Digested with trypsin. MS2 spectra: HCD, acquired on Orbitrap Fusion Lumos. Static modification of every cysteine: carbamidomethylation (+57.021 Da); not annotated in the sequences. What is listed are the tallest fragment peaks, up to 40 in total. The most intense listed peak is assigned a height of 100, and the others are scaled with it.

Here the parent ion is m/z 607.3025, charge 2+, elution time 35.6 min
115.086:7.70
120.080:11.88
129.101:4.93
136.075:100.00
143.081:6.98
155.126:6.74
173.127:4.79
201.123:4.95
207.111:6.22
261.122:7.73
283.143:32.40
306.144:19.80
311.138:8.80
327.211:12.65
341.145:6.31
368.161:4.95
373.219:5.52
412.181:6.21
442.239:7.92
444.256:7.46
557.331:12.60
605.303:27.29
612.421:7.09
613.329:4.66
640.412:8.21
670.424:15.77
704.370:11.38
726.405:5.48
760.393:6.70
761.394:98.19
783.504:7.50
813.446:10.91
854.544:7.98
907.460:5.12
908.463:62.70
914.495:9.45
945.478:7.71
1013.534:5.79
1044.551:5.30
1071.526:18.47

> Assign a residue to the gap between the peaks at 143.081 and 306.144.
The residue mass of tyrosine (Y) is 163.063, which matches the gap of 163.063.

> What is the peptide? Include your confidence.
1. AAYFGVYDTAK[Label:13C(6)15N(2)] [very high]

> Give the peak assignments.
y1 = 155.13, y3 = 327.21, y4 = 442.24, y5 = 605.30, y6 = 704.37, y7 = 761.39, y8 = 908.46, y9 = 1071.53, b2 = 143.08, b3 = 306.14, a2 = 115.09, int. YF-CO = 283.14, int. YF = 311.14, int. YFG = 368.16, imm F = 120.08, imm Y = 136.08

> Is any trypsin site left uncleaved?
None.

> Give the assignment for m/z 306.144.
Identity of m/z 306.144: b3 - the first 3 residues (AAY), charge 1+.

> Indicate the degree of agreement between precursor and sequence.
The m/z should be 607.3026 in theory, so the error is -0.2 ppm.

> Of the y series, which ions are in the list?
y1, y3, y4, y5, y6, y7, y8 and y9.